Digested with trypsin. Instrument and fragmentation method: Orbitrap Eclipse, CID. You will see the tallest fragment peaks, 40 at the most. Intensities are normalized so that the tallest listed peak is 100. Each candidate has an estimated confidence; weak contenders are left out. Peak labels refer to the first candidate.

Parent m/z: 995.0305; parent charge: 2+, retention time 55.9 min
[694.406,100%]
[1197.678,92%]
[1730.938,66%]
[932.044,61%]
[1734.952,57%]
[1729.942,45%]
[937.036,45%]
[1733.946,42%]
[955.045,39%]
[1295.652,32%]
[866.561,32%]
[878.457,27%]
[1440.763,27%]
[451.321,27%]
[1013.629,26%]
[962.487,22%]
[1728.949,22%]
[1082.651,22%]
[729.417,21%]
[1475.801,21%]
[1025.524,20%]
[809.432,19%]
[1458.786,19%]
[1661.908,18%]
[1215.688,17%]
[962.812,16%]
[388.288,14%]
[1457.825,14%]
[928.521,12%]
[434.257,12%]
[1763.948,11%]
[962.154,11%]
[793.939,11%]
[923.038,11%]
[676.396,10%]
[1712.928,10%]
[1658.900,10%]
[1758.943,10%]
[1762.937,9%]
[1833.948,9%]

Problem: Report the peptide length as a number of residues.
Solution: Number of residues: 8.

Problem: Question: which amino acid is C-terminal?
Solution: K (lysine).

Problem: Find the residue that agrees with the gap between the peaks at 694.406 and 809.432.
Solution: The residue mass of aspartate (D) is 115.027, which matches the gap of 115.026.

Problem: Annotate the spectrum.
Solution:
| m/z | ion |
|---|---|
| 694.406 | y(3) |
| 1197.678 | b(5)-H3PO4 |
| 1295.652 | b(5) |
| 866.561 | b(2) |
| 878.457 | y(5)-H3PO4 |
| 1440.763 | b(7)-H3PO4 |
| 451.321 | y(1) |
| 1013.629 | b(3) |
| 1082.651 | b(4)-H3PO4 |
| 729.417 | y(7)-H3PO4^2 |
| 1025.524 | y(6)-H3PO4 |
| 809.432 | y(4) |
| 1457.825 | y(7)-H3PO4 |
| 434.257 | b(1) |
| 676.396 | y(3)-H2O |

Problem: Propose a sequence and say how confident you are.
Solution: (+304.21)-EK(+304.21)FS(+79.97)DNEK(+304.21)
P(correct): 0.99

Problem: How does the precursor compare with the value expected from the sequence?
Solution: +1.4 ppm, based on a calculated m/z of 995.0292.

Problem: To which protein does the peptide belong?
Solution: Ubiquitin carboxyl-terminal hydrolase 1, putative (PF3D7_0104300, Q8I296), residues 1194 to 1201.

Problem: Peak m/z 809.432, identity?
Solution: At m/z 809.432 the ion is y(4), which denotes the last 4 residues (DNEK), charge 1+.